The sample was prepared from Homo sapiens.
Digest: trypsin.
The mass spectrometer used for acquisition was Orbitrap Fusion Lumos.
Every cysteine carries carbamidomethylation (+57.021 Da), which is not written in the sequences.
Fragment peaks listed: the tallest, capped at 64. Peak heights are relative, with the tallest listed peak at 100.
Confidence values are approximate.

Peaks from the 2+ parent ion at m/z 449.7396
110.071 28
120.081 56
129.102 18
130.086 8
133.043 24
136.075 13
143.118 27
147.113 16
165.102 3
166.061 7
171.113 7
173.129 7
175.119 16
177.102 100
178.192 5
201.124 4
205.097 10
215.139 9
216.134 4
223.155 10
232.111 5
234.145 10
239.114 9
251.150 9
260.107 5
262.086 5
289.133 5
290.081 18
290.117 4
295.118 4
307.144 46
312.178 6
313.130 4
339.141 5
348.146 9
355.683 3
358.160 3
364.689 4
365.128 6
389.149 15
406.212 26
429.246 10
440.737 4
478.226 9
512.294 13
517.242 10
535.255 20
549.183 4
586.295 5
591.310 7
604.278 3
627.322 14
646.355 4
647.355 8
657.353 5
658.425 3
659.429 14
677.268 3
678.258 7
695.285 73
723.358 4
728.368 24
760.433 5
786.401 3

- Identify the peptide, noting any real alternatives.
  GLTDSIHR, probability 99%

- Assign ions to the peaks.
  110.071 is immonium H; 143.118 is a2; 171.113 is b2; 175.119 is y1; 312.178 is y2; 355.683 is y6-18(2+); 364.689 is y6(2+); 440.737 is prec-18(2+); 512.294 is y4; 627.322 is y5; 728.368 is y6

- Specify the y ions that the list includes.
  y1, y2, y4, y5 and y6.

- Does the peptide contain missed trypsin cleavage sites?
  None.

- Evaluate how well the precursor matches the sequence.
  theoretical_mz=449.7407; error=-2.4 ppm.

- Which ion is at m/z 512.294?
  The signal at m/z 512.294 is annotated y4: the last 4 residues (SIHR), charge 1+.